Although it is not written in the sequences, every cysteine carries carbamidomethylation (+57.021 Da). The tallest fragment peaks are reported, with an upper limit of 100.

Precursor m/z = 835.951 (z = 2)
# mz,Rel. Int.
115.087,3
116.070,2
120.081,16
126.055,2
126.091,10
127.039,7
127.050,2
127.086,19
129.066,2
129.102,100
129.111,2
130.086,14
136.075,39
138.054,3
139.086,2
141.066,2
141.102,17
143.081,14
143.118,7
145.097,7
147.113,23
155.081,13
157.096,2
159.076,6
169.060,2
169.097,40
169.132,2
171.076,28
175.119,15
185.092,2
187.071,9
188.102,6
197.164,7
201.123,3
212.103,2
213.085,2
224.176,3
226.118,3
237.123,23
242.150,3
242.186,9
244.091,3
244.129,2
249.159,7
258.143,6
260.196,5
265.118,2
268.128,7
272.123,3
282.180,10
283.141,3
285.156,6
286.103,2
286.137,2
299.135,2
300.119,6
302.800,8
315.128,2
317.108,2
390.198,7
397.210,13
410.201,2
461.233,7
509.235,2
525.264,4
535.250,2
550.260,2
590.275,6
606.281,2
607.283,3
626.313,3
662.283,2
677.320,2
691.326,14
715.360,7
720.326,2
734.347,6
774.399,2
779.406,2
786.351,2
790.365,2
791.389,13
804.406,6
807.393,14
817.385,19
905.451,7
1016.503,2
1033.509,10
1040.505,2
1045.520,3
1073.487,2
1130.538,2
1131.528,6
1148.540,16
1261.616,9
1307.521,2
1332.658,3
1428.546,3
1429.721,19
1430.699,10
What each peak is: 129.102: y1-H2O+; 147.113: y1+; 1429.721: y13+; 1148.540: y10+; 130.086: y1-NH3+; 691.326: y6+; 397.210: internal PAIN(deam); 282.180: internal IPA; 1033.509: y9+; 1261.616: y11+; 242.186: b2+; 715.360: y13++; 905.451: y8+; 461.233: y4+; 390.198: y3+; 590.275: y5+; 804.406: y7+; 258.143: y2-H2O+; 1131.528: y10-NH3+; 525.264: internal PAIN(deam)Q; 626.313: internal PAIN(deam)QT; 224.176: b2-H2O+; 1332.658: y12+; 1130.538: y10-H2O+; 315.128: internal EAN
Call: KIPAIN(deam)QTITEANEK
Probability: 0.95
PTMs: deamidation on N6
Chemical formula: C72H123N19O26
Bonds covered: 12 of 14
Precursor neutral mass: 1669.887 Da
Order not shown by the fragments: K1-I2, N13-E14

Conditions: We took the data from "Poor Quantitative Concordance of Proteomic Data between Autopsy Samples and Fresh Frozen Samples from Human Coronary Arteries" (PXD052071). Source species: Homo sapiens. Recorded for this sample: material: left anterior descending coronary artery, proximal segment. Digestion of the proteins employed trypsin. MS2 spectra: HCD, acquired on Q Exactive HF.